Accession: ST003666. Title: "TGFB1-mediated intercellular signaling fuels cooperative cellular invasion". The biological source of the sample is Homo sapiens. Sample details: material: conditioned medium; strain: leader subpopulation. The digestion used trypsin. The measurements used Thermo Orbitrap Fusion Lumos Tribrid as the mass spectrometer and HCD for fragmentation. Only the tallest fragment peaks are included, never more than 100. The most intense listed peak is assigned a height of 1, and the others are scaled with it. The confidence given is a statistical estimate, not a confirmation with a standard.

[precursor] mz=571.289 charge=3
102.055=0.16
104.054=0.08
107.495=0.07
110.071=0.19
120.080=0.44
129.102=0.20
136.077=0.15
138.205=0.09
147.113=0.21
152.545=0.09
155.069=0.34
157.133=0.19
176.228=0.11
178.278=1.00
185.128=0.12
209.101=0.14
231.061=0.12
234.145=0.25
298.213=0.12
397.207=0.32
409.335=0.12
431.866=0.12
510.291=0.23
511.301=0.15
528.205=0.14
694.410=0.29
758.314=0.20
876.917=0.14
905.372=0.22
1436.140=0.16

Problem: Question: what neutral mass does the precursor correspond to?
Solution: 1710.845 Da, i.e. (m/z − 1.00728) × 3.

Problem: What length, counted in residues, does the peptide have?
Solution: It has 15 residues.

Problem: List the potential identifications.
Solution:
1) AHMGMFTELAILYSK (confidence 99%)

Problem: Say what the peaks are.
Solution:
102.055 → immonium E
104.054 → immonium M
110.071 → immonium H
120.080 → immonium F
129.102 → y1-H2O
136.077 → immonium Y
147.113 → y1
157.133 → LA-CO internal
185.128 → LA internal
209.101 → b2
234.145 → y2
298.213 → LAI internal
397.207 → y3
510.291 → y4
528.205 → b5
694.410 → y6
758.314 → b7-H2O
905.372 → b8

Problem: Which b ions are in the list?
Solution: b2, b5 and b8.